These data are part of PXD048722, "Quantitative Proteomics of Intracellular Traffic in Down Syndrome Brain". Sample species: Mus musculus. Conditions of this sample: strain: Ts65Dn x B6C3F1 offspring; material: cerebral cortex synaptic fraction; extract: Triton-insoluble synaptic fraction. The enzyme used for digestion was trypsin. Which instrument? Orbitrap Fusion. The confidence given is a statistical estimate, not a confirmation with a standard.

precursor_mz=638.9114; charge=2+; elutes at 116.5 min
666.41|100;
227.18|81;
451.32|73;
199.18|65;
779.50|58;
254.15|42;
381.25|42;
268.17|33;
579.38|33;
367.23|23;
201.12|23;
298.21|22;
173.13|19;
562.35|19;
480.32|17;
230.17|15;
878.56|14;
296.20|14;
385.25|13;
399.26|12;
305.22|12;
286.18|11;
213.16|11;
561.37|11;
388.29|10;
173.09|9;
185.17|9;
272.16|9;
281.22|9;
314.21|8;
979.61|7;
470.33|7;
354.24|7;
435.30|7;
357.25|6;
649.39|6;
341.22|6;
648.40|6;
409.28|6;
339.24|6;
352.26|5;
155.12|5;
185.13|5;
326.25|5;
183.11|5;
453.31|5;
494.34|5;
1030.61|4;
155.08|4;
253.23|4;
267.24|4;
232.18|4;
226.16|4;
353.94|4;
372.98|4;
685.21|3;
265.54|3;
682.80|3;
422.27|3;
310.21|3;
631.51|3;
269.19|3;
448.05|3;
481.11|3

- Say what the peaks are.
  451.32 [y1], 579.38 [y2], 666.41 [y3], 779.50 [y4], 878.56 [y5], 979.61 [y6], 227.18 [b2], 298.21 [b3], 399.26 [b4], 561.37 [y2-18], 562.35 [y2-17], 648.40 [y3-18], 649.39 [y3-17], 381.25 [b4-18], 480.32 [b5-18], 199.18 [a2], 155.08 [internal-AT-18], 173.09 [internal-AT], 173.13 [internal-TV-28], 183.11 [internal-TV-18], 185.13 [internal-LA], 185.17 [internal-VL-28], 201.12 [internal-TV], 213.16 [internal-VL], 254.15 [internal-ATV-18], 268.17 [internal-LAT-18], 272.16 [internal-ATV], 286.18 [internal-LAT], 296.20 [internal-TVL-18], 314.21 [internal-TVL], 385.25 [internal-LATV], 305.22 [intact tag]

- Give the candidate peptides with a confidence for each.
  LLATVLSQK(tmtpro)
How sure: high, 99%

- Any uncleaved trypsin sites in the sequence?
  No missed sites.

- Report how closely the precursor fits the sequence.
  The error is -0.3 ppm, given a calculated m/z of 638.9116.

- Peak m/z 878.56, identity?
  The ion y5 accounts for m/z 878.56: the last 5 residues (VLSQK), charge 1+.